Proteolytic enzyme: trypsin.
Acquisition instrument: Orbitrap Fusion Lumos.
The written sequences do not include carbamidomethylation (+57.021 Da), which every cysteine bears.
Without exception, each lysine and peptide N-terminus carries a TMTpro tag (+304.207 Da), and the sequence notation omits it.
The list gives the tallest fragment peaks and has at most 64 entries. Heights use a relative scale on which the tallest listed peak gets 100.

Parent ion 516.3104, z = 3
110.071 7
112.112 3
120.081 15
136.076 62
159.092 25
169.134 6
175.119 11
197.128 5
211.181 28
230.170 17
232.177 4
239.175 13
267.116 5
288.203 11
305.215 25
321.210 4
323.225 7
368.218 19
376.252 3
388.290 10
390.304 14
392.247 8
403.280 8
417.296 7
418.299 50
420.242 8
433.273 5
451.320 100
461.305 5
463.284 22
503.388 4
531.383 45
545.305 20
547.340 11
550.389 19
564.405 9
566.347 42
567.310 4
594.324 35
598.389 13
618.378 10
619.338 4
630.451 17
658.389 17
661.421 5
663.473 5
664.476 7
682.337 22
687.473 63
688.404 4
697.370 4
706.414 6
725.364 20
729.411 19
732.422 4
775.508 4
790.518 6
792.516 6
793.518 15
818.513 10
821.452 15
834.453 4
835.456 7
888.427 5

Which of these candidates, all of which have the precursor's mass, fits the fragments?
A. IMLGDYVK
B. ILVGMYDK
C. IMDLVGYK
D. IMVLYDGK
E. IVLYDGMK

Best fit: B

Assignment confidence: almost certain
Fragment ions: 451.32 [y1], 566.35 [y2], 729.41 [y3], 418.30 [b1], 531.38 [b2], 630.45 [b3], 687.47 [b4], 818.51 [b5], 390.30 [a1], 503.39 [a2], 790.52 [a5], 136.08 [Y immonium], 305.22 [whole tag]